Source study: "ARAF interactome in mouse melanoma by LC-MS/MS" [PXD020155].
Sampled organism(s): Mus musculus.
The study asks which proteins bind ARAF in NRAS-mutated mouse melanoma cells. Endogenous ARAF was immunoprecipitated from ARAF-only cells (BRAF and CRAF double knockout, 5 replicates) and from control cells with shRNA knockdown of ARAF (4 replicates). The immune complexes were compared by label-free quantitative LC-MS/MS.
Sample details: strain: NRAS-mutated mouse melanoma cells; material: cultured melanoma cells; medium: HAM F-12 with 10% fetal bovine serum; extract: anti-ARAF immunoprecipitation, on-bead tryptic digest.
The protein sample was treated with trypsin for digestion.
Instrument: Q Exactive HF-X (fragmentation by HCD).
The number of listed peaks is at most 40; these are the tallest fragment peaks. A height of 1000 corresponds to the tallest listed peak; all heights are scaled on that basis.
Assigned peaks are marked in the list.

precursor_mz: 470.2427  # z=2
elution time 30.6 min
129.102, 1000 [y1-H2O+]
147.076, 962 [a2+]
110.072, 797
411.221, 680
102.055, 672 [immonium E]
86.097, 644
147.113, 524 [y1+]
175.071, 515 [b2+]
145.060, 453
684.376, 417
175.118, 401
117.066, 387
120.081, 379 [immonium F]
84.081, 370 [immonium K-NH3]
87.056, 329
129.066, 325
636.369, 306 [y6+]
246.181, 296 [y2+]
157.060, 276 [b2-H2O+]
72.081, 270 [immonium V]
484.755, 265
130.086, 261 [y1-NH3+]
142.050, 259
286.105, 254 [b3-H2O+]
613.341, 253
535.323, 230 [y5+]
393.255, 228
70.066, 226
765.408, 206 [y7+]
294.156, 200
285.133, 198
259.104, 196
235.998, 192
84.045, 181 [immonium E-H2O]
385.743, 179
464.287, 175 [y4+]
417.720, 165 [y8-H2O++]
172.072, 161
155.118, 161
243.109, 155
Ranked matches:
- SSETAAFVK, probability 0.99
Mods: none
Monoisotopic mass: 938.4709 Da
Share of listed intensity explained: 50%
From protein: Retinoid-inducible serine carboxypeptidase (Scpep1, Q920A5)
Neutral mass: 938.471 Da
Stretches of unproven order: A6-F7